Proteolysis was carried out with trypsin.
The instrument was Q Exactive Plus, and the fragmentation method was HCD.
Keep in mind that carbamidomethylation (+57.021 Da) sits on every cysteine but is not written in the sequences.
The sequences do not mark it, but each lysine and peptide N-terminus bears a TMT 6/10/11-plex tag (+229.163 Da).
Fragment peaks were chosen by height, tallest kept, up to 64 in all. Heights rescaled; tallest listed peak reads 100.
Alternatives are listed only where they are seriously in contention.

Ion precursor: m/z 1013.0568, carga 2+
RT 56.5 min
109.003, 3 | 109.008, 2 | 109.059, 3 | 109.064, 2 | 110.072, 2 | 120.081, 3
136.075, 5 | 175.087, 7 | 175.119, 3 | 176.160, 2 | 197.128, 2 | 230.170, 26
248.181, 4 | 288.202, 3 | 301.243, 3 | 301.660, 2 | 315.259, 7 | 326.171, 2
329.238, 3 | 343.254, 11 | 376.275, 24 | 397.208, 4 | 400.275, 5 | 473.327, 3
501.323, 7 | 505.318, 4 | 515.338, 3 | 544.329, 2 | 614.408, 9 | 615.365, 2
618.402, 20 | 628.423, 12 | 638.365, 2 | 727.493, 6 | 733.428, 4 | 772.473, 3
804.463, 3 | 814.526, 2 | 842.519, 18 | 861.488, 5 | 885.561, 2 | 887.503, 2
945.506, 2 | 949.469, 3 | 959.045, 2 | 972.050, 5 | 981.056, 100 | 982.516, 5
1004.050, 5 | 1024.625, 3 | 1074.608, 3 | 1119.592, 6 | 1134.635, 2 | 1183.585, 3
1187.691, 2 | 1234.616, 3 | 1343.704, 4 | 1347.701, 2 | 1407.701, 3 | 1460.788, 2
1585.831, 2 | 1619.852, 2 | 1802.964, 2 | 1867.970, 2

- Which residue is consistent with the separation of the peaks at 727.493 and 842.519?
  The spacing comes out at 115.026. That corresponds to aspartate (D), residue mass 115.027.

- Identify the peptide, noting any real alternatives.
    IGTLLDMTM[Oxidation]ADLEK (confidence 90%)
  IGTLLDM[Oxidation]TMADLEK (confidence 5%)

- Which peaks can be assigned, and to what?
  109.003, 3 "n/a" | 109.008, 2 "n/a" | 109.059, 3 "n/a" | 109.064, 2 "n/a" | 110.072, 2 "n/a" | 120.081, 3 "n/a"
136.075, 5 "n/a" | 175.087, 7 "n/a" | 175.119, 3 "n/a" | 176.160, 2 "n/a" | 197.128, 2 "n/a" | 230.170, 26 "cleaved tag"
248.181, 4 "n/a" | 288.202, 3 "n/a" | 301.243, 3 "n/a" | 301.660, 2 "n/a" | 315.259, 7 "a1" | 326.171, 2 "n/a"
329.238, 3 "n/a" | 343.254, 11 "b1" | 376.275, 24 "y1" | 397.208, 4 "n/a" | 400.275, 5 "b2" | 473.327, 3 "a3"
501.323, 7 "b3" | 505.318, 4 "y2" | 515.338, 3 "n/a" | 544.329, 2 "n/a" | 614.408, 9 "b4" | 615.365, 2 "n/a"
618.402, 20 "y3" | 628.423, 12 "n/a" | 638.365, 2 "n/a" | 727.493, 6 "b5" | 733.428, 4 "y4" | 772.473, 3 "n/a"
804.463, 3 "y5" | 814.526, 2 "a6" | 842.519, 18 "b6" | 861.488, 5 "n/a" | 885.561, 2 "n/a" | 887.503, 2 "y6-CH4SO"
945.506, 2 "n/a" | 949.469, 3 "n/a" | 959.045, 2 "n/a" | 972.050, 5 "n/a" | 981.056, 100 "precursor-CH4SO++" | 982.516, 5 "n/a"
1004.050, 5 "precursor-H2O++" | 1024.625, 3 "n/a" | 1074.608, 3 "b8" | 1119.592, 6 "y8-CH4SO" | 1134.635, 2 "n/a" | 1183.585, 3 "y8"
1187.691, 2 "n/a" | 1234.616, 3 "y9-CH4SO" | 1343.704, 4 "b11-CH4SO" | 1347.701, 2 "y10-CH4SO" | 1407.701, 3 "b11" | 1460.788, 2 "y11-CH4SO"
1585.831, 2 "b13-CH4SO" | 1619.852, 2 "n/a" | 1802.964, 2 "n/a" | 1867.970, 2 "n/a"

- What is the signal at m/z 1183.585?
  m/z 1183.585 corresponds to y8, i.e. the last 8 residues (MTMADLEK), charge 1+.

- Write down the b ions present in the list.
  b1, b2, b3, b4, b5, b6, b8 and b11.